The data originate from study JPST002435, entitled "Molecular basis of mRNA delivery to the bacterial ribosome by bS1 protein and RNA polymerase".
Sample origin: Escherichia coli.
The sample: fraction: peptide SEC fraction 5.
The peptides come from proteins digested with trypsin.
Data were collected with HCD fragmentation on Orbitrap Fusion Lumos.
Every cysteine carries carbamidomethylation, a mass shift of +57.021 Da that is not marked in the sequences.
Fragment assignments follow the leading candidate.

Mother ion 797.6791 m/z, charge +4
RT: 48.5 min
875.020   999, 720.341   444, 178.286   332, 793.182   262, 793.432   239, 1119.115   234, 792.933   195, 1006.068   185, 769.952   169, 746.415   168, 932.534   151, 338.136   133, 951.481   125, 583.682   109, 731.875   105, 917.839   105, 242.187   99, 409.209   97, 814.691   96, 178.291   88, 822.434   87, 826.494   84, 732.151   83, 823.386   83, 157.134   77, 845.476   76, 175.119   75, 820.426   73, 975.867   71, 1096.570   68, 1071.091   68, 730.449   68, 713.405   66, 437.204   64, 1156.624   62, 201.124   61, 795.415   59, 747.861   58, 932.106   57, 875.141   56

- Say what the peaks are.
  175.119: y1
730.449: y6
845.476: y7
1156.624: y10
713.405: y12 2+
769.952: y13 2+
826.494: y14 2+
875.020: y15 2+
583.682: y15 3+
932.534: y16 2+
1006.068: y17 2+
1119.115: y19 2+
746.415: y19 3+
875.141: y22 3+
917.839: y23 3+
338.136: b3
437.204: b4
823.386: b7
951.481: b8
720.341: b12 2+
409.209: a4
793.182: prec-H2O 4+
201.124: internal-TV
793.432: prec-H2O 4+ 13C

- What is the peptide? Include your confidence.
  [Gln->pyro-Glu]-QPEVKEEKPEFDPILLRPVDDLELTVR
Certainty: firm

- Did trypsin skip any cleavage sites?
  1 skipped, after K5.